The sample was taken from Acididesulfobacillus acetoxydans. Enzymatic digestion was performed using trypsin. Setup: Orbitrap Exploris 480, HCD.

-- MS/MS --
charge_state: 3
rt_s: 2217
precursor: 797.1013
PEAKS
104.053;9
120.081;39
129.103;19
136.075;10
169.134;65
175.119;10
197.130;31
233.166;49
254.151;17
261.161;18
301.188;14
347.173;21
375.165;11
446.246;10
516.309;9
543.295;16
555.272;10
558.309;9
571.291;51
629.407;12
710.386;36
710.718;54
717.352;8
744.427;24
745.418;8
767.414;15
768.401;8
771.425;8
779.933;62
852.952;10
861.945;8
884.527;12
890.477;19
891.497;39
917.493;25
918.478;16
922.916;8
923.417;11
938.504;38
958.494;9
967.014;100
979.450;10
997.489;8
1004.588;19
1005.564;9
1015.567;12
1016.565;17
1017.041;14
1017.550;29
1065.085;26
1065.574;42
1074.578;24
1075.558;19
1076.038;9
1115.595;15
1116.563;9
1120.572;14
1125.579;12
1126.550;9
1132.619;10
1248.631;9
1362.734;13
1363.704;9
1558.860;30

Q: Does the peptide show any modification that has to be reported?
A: No modification to report.

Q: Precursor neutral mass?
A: Multiplying (m/z − 1.00728) by 3 gives a neutral mass of 2388.282 Da.

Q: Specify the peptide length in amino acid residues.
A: The peptide is 22 residues long.

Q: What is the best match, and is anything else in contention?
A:
1. FLPVGPGYPVTEQLFDISKGPK: almost certain

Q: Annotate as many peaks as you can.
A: immonium F 120.081; y1-H2O 129.103; immonium Y 136.075; PV-CO internal 169.134; PV internal 197.130; a2 233.166; PVG internal 254.151; b2 261.161; y3 301.188; GPGY internal 375.165; y8²⁺ 446.246; y5 516.309; y10-NH3²⁺ 558.309; PVGPGY internal 571.291; y6 629.407; y20³⁺ 710.386; y20³⁺ isotope 710.718; y7 744.427; y14-NH3²⁺ 771.425; y14²⁺ 779.933; y15-NH3²⁺ 852.952; y8 891.497; y17²⁺ 938.504; y18-NH3²⁺ 958.494; y18²⁺ 967.014; y9 1004.588; y19²⁺ 1016.565; y20²⁺ 1065.085; y10-NH3 1115.595; y12 1362.734; y14 1558.860